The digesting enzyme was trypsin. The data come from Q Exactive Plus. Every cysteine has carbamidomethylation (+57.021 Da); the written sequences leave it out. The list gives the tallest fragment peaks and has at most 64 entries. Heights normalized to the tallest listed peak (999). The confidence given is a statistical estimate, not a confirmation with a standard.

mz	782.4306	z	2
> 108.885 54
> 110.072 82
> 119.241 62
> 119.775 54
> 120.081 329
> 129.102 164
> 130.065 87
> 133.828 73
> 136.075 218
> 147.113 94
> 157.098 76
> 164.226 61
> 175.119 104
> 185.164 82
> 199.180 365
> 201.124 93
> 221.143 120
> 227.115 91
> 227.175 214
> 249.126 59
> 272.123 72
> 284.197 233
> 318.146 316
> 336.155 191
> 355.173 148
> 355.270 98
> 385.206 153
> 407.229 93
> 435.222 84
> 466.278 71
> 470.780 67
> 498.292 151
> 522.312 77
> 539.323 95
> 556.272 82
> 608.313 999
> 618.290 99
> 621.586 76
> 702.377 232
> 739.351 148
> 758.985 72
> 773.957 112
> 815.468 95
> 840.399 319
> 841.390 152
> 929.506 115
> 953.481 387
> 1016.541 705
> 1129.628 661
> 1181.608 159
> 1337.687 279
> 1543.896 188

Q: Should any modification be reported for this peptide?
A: No modification to report.

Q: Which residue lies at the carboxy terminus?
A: A, that is, alanine.

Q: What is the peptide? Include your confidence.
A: LIGVDILTMPGVAGHA 0.99

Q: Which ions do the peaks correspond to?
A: 608.313 -> y(7); 953.481 -> y(10); 199.180 -> a(2); 840.399 -> y(9); 1337.687 -> y(14); 284.197 -> b(3); 227.175 -> b(2); 1181.608 -> y(12); 385.206 -> internal IGVD; 498.292 -> b(5); 739.351 -> y(8); 355.173 -> y(4); 227.115 -> y(2); 110.072 -> imm(H); 272.123 -> internal GVD

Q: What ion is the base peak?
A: The ion y(7) accounts for m/z 608.313: the last 7 residues (PGVAGHA), charge 1+.

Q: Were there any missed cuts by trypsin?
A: It has none.

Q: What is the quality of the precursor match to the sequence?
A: Expected m/z 782.4318; deviation -1.5 ppm.